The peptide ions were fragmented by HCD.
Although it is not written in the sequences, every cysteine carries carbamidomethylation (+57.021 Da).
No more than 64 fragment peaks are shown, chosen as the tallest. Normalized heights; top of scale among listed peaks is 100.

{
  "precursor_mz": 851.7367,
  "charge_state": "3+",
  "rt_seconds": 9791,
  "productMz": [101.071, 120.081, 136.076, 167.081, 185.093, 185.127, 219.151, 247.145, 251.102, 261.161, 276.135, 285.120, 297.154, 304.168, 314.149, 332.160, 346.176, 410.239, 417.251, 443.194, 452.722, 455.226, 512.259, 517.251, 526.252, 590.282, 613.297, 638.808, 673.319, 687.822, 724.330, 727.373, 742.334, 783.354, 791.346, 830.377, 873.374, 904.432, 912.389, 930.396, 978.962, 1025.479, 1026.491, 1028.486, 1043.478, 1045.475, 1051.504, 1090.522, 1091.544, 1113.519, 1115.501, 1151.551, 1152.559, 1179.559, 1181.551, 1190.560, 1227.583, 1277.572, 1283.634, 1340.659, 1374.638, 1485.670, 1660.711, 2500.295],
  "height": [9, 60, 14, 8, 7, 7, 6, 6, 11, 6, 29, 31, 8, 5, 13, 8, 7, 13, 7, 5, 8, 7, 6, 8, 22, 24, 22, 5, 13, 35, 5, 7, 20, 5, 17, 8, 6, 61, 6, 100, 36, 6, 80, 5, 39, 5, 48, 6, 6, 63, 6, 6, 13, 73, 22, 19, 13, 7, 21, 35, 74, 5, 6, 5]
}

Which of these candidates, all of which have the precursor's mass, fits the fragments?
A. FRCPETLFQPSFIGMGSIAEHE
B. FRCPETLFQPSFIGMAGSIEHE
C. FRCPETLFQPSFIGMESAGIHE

Pick C, FRCPETLFQPSFIGMESAGIHE. The b and y ions that match come to 17 for A, 17 for B and 19 for C.

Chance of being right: 99%
Peaks accounted for: 285.120 = y2 +HE | 455.226 = y4 +GI | 526.252 = y5 +A | 613.297 = y6 +S | 742.334 = y7 +E | 873.374 = y8 +M | 930.396 = y9 +G | 1043.478 = y10 +I | 1190.560 = y11 +F | 1277.572 = y12 +S | 1374.638 = y13 +P | 687.822 = y13²⁺ | 791.346 = b6 | 904.432 = b7 +L | 452.722 = b7²⁺ | 1051.504 = b8 +F | 1179.559 = b9 +Q | 590.282 = b9²⁺ | 638.808 = b10²⁺ +P | 724.330 = y7-H2O | 912.389 = y9-H2O | 1025.479 = y10-H2O | 1485.670 = y14-NH3 | 517.251 = b8-H2O²⁺ | 673.319 = b11-H2O²⁺ | 167.081 = int PS-H2O | 185.093 = int PS | 261.161 = int LF | 276.135 = int FQ | 314.149 = int PSF-H2O | 332.160 = int PSF | 101.071 = imm Q | 120.081 = imm F